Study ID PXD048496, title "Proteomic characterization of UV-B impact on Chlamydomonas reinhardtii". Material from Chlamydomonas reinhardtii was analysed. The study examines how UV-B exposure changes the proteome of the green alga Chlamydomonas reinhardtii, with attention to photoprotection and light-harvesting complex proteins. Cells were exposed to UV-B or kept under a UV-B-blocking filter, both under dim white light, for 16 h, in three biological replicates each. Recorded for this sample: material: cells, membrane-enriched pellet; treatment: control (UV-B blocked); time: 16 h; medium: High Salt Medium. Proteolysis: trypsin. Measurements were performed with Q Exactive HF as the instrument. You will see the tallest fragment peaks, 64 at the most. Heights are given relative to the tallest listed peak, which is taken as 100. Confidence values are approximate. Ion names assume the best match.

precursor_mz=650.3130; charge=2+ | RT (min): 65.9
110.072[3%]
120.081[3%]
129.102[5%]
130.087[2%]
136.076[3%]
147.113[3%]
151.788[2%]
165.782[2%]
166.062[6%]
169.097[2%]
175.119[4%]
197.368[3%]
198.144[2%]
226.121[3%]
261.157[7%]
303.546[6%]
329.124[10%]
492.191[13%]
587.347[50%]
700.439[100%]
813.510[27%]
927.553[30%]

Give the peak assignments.
Imm-H 110.072; Imm-F 120.081; y1-H2O 129.102; y1-NH3 130.087; Imm-Y 136.076; y1 147.113; b1 166.062; y2 261.157; b2 329.124; b3 492.191

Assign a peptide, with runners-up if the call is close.
[Formyl]-HYYWFLTNK, very likely

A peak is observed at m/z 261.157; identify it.
At m/z 261.157: y2, corresponding to the last 2 residues (NK), charge 1+.

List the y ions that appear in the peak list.
y1 and y2.

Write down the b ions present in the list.
b1, b2 and b3.